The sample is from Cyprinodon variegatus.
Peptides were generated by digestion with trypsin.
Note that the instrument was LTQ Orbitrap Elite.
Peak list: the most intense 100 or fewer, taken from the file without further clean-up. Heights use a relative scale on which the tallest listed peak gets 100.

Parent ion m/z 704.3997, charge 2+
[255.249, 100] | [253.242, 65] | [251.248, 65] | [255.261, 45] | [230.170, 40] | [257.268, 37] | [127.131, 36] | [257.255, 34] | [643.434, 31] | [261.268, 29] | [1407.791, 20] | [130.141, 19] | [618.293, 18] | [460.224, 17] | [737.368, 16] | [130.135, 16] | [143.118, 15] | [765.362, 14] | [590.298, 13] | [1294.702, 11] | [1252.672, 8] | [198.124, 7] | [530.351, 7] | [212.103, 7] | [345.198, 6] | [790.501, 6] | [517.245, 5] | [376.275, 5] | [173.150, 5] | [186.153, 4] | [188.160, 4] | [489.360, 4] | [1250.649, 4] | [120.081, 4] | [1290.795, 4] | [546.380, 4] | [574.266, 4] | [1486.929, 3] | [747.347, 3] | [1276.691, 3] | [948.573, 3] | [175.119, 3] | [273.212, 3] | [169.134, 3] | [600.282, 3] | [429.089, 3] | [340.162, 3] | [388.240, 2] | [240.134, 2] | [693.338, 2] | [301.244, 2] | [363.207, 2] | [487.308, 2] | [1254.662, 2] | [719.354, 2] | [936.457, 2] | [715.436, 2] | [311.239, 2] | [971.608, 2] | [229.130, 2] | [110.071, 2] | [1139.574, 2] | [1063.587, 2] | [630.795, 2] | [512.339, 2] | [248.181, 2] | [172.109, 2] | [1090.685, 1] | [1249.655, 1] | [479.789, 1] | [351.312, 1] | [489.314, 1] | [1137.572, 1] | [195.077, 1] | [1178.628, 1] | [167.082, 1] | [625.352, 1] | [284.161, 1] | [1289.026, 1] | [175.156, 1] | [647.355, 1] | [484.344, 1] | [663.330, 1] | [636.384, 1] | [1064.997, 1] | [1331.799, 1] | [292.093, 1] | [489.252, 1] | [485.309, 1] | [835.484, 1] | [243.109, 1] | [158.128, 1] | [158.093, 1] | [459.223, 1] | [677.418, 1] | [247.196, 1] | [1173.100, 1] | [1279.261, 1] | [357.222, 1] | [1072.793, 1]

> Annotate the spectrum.
489.360 y2; 546.380 y3; 643.434 y4; 790.501 y5; 948.573 y7; 345.198 b1; 460.224 b2; 517.245 b3; 618.293 b4; 765.362 b5; 1276.691 b8; 600.282 b4-H2O; 747.347 b5-H2O; 489.252 a3; 590.298 a4; 737.368 a5; 1407.791 precursor; 120.081 immonium F; 230.170 whole tag; 127.131 reporter ion; 130.135 reporter ion; 130.141 reporter ion

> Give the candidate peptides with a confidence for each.
(tmt)-DDGTFPGK(tmt)I
Assignment confidence: 99%
Competing matches: none close

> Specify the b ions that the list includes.
b1, b2, b3, b4, b5 and b8.

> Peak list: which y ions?
y2, y3, y4, y5 and y7.